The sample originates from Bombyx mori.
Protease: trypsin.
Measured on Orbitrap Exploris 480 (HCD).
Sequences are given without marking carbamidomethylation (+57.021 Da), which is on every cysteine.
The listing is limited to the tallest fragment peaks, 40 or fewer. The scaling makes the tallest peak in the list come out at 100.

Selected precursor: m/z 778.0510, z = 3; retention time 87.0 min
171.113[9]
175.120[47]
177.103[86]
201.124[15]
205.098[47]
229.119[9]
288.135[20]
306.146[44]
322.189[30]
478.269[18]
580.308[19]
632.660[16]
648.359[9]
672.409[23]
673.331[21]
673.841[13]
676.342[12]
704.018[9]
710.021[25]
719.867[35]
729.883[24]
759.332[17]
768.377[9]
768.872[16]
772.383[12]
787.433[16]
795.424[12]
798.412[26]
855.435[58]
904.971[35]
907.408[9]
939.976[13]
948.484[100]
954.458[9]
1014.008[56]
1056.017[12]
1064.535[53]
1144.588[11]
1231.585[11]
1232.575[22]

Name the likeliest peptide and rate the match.
GFTMSVNHLADRTDDELAALR
Confidence in the match: 0.99
Runners-up: nothing close

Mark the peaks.
175.120 (y1) | 672.409 (y6) | 787.433 (y7) | 580.308 (y10²⁺) | 729.883 (y13²⁺) | 798.412 (y14²⁺) | 855.435 (y15²⁺) | 904.971 (y16²⁺) | 948.484 (y17²⁺) | 1014.008 (y18²⁺) | 676.342 (y18³⁺) | 1064.535 (y19²⁺) | 710.021 (y19³⁺) | 205.098 (b2) | 306.146 (b3) | 939.976 (y17-NH3²⁺) | 1056.017 (y19-NH3²⁺) | 288.135 (b3-H2O) | 177.103 (a2) | 772.383 (prec-NH3³⁺) | 322.189 (HLA internal)